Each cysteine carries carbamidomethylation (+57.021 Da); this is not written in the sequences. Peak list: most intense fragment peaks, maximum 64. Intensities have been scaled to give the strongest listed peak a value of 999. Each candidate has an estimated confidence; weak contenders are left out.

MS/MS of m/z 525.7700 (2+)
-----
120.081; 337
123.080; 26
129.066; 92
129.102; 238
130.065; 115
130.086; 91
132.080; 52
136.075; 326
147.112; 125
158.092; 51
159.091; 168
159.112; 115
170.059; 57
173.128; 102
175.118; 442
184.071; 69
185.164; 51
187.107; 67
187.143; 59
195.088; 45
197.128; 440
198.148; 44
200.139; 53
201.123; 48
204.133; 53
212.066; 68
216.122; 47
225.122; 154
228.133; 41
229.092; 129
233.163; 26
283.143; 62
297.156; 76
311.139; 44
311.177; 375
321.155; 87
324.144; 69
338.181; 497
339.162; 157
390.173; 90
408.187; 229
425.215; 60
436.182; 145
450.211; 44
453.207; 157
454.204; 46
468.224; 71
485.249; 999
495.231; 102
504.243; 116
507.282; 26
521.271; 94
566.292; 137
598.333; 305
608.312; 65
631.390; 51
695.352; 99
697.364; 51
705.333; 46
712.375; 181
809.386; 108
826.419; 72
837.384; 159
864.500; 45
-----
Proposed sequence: (pyro)-QINNIFYR, 0.99
Modified residues: cyclisation to pyroglutamate on the N-terminus | Formula: C49H71N13O13 | Monoisotopic mass: 1049.5294 Da | Mass error: -3.8 ppm | Backbone bonds with an ion: 6 of 7 | Residues whose order the peaks leave open: Q1-I2
Assignments: 120.081 is immonium F, 136.075 is immonium Y, 158.092 is y1-NH3, 175.118 is y1, 197.128 is a2, 200.139 is internal IN-CO, 225.122 is b2, 228.133 is internal IN, 229.092 is internal NN, 283.143 is internal FY-CO, 311.139 is internal FY, 321.155 is b3-H2O, 338.181 is y2, 339.162 is b3, 425.215 is a4, 436.182 is b4-NH3, 453.207 is b4, 468.224 is y3-NH3, 485.249 is y3, 566.292 is b5, 598.333 is y4, 695.352 is b6-H2O, 712.375 is y5, 809.386 is y6-NH3, 826.419 is y6

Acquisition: Source organism: Homo sapiens. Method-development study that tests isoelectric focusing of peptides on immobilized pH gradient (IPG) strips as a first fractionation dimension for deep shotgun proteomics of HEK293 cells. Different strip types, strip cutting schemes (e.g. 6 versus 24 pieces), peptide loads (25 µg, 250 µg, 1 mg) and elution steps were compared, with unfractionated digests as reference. Recorded for this sample: run type: fraction series; strain: HEK293; material: cells; dose: 1 mg peptide; fraction: 06. The proteins underwent trypsin digestion. Fragmentation: HCD.